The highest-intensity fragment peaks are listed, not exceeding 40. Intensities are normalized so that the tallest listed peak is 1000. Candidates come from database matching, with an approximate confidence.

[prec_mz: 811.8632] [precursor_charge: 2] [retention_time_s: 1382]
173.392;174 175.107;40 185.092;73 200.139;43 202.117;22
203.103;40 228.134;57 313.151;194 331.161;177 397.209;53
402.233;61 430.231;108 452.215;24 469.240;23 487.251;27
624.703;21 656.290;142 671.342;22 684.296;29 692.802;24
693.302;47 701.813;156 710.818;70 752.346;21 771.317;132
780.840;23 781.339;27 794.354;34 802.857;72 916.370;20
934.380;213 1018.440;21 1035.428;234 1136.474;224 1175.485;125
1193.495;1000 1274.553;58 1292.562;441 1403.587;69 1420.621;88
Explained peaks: y3 +YSK = 397.209, y6 +SGD = 656.290, y7 +D = 771.317, y8 +Y = 934.380, y9 +T = 1035.428, y10 +T = 1136.474, y11 +G = 1193.495, y12 +V = 1292.562, y13 +Q = 1420.621, y13^2+ = 710.818, b2 +TT = 203.103, b3 +Q = 331.161, b4 +V = 430.231, b5 +G = 487.251, y8-18 = 916.370, y11-18 = 1175.485, y12-18 = 1274.553, y13-17 = 1403.587, y13-18^2+ = 701.813, b2-18 = 185.092, b3-18 = 313.151, b5-18 = 469.240, b7-18 = 671.342, a2 = 175.107, a4 = 402.233, precursor-18^2+ = 802.857, int(QV-28) = 200.139, int(QV) = 228.134
Suggested sequence: TTQVGTTYDSGDYSK [0.99]
Mods: none
Elemental formula: C68H103N17O29
Precursor mass error: +0.7 ppm
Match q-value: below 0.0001
Neutral mass: 1621.712 Da
Cleavage: one end was not made by the enzyme
Stretches of unproven order: S10-D12, Y13-K15

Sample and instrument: The sample comes from Ferrimicrobium acidiphilum DSM 19497. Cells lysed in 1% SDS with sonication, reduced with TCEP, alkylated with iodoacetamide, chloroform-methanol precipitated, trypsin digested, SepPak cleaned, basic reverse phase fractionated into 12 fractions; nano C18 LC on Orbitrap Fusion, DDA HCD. Sample details: run type: fraction series; strain: DSM 19497; material: cells; fraction: basic reverse phase fraction 03. For digestion, trypsin was used. How were the spectra acquired? On Orbitrap Fusion, using HCD.